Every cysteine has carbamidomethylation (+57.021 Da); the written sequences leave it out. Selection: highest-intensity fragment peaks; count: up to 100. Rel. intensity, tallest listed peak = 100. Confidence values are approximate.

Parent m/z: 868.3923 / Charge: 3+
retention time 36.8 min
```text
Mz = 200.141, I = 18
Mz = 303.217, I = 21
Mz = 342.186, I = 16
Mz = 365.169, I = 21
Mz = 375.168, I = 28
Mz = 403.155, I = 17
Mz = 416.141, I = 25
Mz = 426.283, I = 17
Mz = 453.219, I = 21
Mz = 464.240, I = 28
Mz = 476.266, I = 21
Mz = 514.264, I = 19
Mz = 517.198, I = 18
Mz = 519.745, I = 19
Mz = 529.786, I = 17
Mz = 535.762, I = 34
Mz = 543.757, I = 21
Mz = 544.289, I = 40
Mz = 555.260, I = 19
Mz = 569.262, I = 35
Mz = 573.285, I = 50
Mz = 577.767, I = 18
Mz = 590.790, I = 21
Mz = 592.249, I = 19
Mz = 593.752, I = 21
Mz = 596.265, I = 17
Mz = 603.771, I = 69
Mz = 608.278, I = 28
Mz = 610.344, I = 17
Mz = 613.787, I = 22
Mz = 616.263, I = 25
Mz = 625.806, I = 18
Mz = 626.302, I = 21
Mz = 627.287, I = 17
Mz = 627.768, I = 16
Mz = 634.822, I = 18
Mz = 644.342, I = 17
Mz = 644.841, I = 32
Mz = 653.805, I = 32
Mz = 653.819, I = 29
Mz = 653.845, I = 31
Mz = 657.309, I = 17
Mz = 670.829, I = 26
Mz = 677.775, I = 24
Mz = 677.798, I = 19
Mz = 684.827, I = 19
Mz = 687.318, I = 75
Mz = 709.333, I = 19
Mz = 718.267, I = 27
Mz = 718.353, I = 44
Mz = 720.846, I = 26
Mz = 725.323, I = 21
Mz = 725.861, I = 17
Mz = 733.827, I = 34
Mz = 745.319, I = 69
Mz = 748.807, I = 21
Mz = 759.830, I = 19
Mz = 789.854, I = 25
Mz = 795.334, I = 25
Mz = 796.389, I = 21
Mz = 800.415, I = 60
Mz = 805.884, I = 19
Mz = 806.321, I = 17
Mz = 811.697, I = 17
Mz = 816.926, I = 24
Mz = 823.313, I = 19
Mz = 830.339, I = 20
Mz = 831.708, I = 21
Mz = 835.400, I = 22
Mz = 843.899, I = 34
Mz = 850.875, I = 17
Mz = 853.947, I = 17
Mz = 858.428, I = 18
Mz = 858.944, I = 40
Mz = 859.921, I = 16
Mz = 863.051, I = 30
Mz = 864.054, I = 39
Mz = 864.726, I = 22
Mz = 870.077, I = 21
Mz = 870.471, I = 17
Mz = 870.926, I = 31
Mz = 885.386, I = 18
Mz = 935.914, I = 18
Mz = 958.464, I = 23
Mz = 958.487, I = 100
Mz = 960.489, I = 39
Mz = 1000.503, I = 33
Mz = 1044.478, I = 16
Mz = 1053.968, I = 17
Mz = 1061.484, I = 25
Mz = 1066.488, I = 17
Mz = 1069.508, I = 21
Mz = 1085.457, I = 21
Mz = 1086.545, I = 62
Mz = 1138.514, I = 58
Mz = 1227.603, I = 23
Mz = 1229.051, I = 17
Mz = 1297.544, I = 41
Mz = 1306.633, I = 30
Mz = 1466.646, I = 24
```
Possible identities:
- NGGEIHQVCAACGYQGTINMASHK (firm, 99%)
Precursor mass error: +2.9 ppm; Matched intensity: 27%; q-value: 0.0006; Order not fixed by the main ion series: N1-H6, Q7-V8, C9-A10, G16-T17, M20-H23
Annotated peaks:
- b5-H2O, 453.219
- y5-H2O, 555.260
- b11++, 569.262
- y5, 573.285
- b6, 608.278
- y12++, 653.819
- b13++, 677.775
- y6, 687.318
- y13-NH3++, 725.323
- y13++, 733.827
- y7, 800.415
- b8, 835.400
- y9, 958.487
- b10, 1066.488
- y10-NH3, 1069.508
- y10, 1086.545
- b23++, 1229.051
- b12, 1297.544
- y12, 1306.633
- y13, 1466.646

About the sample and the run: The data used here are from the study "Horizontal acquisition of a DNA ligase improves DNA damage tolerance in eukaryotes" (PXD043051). Species: Adineta vaga. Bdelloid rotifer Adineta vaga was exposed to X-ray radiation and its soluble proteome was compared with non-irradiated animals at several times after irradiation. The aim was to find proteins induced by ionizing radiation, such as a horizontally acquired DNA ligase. Experimental condition: material: whole animal soluble protein extract. Digestion enzyme: trypsin. Which instrument? timsTOF Pro.